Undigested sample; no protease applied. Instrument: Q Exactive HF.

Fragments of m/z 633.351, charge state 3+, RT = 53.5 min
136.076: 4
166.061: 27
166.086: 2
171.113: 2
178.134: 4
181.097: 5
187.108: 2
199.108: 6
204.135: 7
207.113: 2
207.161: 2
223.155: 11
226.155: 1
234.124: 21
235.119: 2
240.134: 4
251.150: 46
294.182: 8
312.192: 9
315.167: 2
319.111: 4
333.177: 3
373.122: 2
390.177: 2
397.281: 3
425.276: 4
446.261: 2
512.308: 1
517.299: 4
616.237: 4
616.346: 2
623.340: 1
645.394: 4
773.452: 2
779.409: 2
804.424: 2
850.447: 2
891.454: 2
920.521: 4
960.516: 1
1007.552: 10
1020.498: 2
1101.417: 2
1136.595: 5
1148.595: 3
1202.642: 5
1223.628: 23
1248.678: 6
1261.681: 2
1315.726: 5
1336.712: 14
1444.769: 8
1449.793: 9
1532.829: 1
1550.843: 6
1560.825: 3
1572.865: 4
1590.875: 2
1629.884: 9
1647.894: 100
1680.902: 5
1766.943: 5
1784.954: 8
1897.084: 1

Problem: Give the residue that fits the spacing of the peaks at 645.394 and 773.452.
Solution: A residue mass of 128.059, that of glutamine (Q), matches the observed gap of 128.058.

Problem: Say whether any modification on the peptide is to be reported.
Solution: No, none.

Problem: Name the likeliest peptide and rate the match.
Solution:
  IHPTIISESFQKALEKG - confident

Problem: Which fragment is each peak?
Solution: y2 +KG (204.135), y3 +E (333.177), y4 +L (446.261), y5 +A (517.299), y6 +K (645.394), y7 +Q (773.452), y8 +F (920.521), y9 +S (1007.552), y10 +E (1136.595), y11 +S (1223.628), y12 +I (1336.712), y13 +I (1449.793), y14 +T (1550.843), y15 +P (1647.894), y16 +H (1784.954), b2 +IH (251.150), y2-NH3 (187.108), y3-H2O (315.167), y14-H2O (1532.829), y15-H2O (1629.884), y16-H2O (1766.943), b9-H2O (960.516), a2 (223.155), internal PT-CO (171.113), internal PT-H2O (181.097), internal PT (199.108), internal HP (235.119), internal PTI-H2O (294.182), internal PTI (312.192), internal PTII (425.276), internal PTIIS (512.308)

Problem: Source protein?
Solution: T-complex protein 1 subunit delta (CCT4, P50991, Homo sapiens), residues 128 to 144.

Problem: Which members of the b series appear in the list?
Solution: b2.

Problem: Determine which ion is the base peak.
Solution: The signal at m/z 1647.894 corresponds to y15, namely the last 15 residues (PTIISESFQKALEKG), charge 1+.